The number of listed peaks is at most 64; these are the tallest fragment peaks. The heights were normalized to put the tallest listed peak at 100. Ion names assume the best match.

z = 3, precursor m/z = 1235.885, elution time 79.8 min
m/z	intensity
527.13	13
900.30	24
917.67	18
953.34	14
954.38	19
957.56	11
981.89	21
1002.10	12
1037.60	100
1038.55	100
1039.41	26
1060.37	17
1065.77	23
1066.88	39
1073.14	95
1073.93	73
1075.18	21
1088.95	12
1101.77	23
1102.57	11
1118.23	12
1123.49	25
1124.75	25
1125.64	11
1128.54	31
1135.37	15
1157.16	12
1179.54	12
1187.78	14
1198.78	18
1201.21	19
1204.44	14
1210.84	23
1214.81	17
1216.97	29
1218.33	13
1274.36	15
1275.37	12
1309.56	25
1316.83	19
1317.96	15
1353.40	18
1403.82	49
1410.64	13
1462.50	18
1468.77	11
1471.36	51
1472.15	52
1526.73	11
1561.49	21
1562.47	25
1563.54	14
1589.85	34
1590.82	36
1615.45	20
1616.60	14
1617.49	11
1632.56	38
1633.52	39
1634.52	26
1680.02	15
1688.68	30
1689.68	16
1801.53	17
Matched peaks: 527.13: y5 | 900.30: y8 +PEF | 1060.37: y9 +C[+57.0215] | 953.34: y16^2 | 1037.60: y18^2 +PA | 1073.14: y19^2 +A | 1123.49: y20^2 +T | 1216.97: y21^2 +W | 1309.56: y23^2 +GQ | 1589.85: y28^2 | 1274.36: b12 | 1561.49: b14 +WT | 1632.56: b15 +A | 1403.82: b25^2 | 1688.68: b30^2 | 1128.54: b11-H2O | 1275.37: b12 iso1 | 1562.47: b14 iso1 | 1633.52: b15 iso1
Putative peptide: [+57.0215]-GNDAIQC[+57.0215]ADSGQWTAPAPFC[+57.0215]EALQC[+57.0215]PEFPVPSK
P(correct): 35%

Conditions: Digestion was done with trypsin. Fragmentation was done with CID. Fragments were measured at unit resolution, so match them within 0.5 m/z.